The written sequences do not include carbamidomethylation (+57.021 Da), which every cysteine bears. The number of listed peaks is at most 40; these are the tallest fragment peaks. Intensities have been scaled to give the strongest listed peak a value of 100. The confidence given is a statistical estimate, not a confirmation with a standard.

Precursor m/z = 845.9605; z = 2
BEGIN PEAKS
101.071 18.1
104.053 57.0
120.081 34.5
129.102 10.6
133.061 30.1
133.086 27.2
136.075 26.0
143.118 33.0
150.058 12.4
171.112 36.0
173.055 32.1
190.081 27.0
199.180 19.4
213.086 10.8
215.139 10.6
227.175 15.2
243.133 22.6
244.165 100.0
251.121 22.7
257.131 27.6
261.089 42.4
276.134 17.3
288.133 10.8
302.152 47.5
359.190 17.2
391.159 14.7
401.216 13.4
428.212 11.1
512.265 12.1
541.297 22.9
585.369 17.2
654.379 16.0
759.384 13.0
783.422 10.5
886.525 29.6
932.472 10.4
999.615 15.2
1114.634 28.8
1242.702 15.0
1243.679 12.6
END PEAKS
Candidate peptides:
* GIMFQDITTVLLDPK (99%)
PTMs: none | Elemental formula: C77H127N17O23S | Mass error: +3.1 ppm | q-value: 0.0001
Labelled peaks:
244.165 y2+
104.053 immonium M
302.152 b3+
171.112 b2+
120.081 immonium F
143.118 a2+
886.525 y8+
1114.634 y10+
199.180 internal LL-CO
101.071 immonium Q
276.134 internal FQ
359.190 y3+
585.369 y5+
227.175 internal LL
999.615 y9+
1242.702 y11+
391.159 internal FQD
213.086 internal DP
215.139 internal IT
129.102 y1-H2O+

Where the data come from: Organism(s): Arabidopsis thaliana. Sample details: material: anthers; time: flower stage 12-15; genotype: QQS overexpression (35S:QQS-Flag); extract: anti-FLAG immunoprecipitation. Peptides were generated by digestion with trypsin. The peptide ions were fragmented by HCD; the mass spectrometer was LTQ.